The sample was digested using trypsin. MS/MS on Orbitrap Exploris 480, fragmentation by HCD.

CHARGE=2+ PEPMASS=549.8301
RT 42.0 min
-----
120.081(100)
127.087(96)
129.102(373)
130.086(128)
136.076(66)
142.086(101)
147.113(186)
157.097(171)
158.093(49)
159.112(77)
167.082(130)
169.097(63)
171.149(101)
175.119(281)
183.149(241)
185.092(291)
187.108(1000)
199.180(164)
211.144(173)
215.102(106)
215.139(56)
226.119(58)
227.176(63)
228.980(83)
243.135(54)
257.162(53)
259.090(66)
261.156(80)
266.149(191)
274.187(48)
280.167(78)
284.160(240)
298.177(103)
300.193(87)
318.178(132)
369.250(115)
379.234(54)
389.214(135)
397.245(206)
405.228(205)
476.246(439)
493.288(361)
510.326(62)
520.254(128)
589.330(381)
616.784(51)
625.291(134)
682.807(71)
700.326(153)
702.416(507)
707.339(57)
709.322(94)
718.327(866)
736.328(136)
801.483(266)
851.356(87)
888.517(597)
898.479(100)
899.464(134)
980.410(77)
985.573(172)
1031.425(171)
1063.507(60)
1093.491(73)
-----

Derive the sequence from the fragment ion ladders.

With a charge of 2+, the precursor at m/z 549.8301 amounts to 1097.646 Da as a neutral molecule.

Reading the y ions from the C-terminus, with water plus a proton (19.018) as the start:
y1 147.113: +128.095 = K
y2 261.156: +114.043 = N
y3 318.178: +57.022 = G
y4 389.214: +71.036 = A
y5 476.246: +87.032 = S
y6 589.330: +113.084 = L/I
y7 702.416: +113.086 = L/I
y8 801.483: +99.067 = V
y9 888.517: +87.034 = S
y10 985.573: +97.056 = P
Difference between MH+ and the last y ion: 113.08 = L/I

Reading the b ions from the N-terminus, with a proton (1.007) as the start:
b2 211.144: +210.137 = maybe L/I + P; order not shown
b3 298.177: +87.033 = S
b4 397.245: +99.068 = V
b5 510.326: +113.081 = L/I

The matched sequence, LPSVLISAGNK, has a theoretical mass of 1097.644 Da. The mass differences alone cannot distinguish L from I.

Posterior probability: 0.99
Marked peaks:
888.52 y9
702.42 y7
476.25 y5
589.33 y6
129.10 y1-H2O
493.29 y10^2
801.48 y8
183.15 a2
284.16 int PSV
397.25 b4
266.15 int PSV-H2O
147.11 y1
211.14 b2
985.57 y10
389.21 y4
318.18 y3
130.09 y1-NH3
369.25 a4
298.18 b3
300.19 int SVL
261.16 y2
280.17 b3-H2O
510.33 b5
379.23 b4-H2O
Likely co-fragmented peptide: DVADRLEDSEDMVR (3+, m/z 550.59): y1 175.12, b2 215.10, y2 274.19, y3 405.23, y4 520.25, y6 736.33, y7 851.36, y9 1093.49